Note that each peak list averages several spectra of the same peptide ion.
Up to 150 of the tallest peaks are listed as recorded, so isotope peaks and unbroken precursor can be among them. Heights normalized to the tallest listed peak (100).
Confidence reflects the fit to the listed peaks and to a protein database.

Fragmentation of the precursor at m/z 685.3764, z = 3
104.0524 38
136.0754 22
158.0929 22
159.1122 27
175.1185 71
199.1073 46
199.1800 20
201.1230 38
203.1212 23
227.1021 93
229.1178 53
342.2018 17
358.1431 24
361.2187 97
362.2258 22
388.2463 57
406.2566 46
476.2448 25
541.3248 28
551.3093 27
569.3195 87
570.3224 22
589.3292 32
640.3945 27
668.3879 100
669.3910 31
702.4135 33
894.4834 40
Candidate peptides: {"[iTRAQ8plex]-TYVPEMVEVLIDSVR": "very high"}
Mods: an iTRAQ 8-plex tag on the N-terminus
Formula: C85[13C]7H152N21[15N]O28S
Calculated mass: 2053.1072 Da
Explained intensity: 89%
Bonds covered: 9 of 14
Peak identities: 104.0524 = imm. M; 136.0754 = imm. Y; 158.0929 = y1-NH3; 175.1185 = y1; 199.1073 = internal-PE-CO; 201.1230 = internal-VE-CO; 227.1021 = internal-PE; 229.1178 = internal-VE; 342.2018 = internal-EVL; 358.1431 = internal-PEM; 361.2187 = y3; 362.2258 = y3 13C; 406.2566 = b1; 476.2448 = y4; 541.3248 = a2; 551.3093 = b2-H2O; 569.3195 = b2; 570.3224 = b2 13C; 589.3292 = y5; 640.3945 = a3; 668.3879 = b3; 669.3910 = b3 13C; 702.4135 = y6; 894.4834 = b5

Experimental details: Material from Arabidopsis thaliana was analysed. Fragmentation: HCD.